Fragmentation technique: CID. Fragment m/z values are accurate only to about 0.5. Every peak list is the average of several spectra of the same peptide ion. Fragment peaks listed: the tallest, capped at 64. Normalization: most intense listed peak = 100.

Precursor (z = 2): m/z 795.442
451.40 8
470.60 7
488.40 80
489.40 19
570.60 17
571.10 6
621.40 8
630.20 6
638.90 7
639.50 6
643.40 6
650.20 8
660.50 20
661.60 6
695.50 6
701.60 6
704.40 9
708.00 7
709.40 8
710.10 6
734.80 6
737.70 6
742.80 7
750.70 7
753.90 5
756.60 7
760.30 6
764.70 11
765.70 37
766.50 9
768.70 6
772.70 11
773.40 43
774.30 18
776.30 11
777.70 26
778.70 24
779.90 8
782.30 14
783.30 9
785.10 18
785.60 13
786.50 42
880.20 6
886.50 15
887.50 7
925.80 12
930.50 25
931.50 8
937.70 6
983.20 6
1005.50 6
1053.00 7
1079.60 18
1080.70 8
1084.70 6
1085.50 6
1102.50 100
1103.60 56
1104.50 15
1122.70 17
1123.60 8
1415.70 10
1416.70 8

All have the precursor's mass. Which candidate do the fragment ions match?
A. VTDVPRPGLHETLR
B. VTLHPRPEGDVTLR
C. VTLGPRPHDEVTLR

Answer: B (VTLHPRPEGDVTLR). The counts of b and y ions that match are 5 for A, 12 for B and 7 for C.

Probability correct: 99%
Ion assignments: 1102.50 b10 | 488.40 y4 | 1103.60 b10 13C | 786.50 p-H2O++ | 930.50 b8 | 660.50 y6 | 489.40 y4 13C | 570.60 y10++ | 886.50 y8 | 1415.70 b13 | 704.40 b6 | 1416.70 b13 13C | 931.50 b8 13C | 451.40 b4 | 638.90 y11++ | 887.50 y8 13C | 643.40 y6-NH3 | 1084.70 b10-H2O | 661.60 y6 13C | 695.50 y12++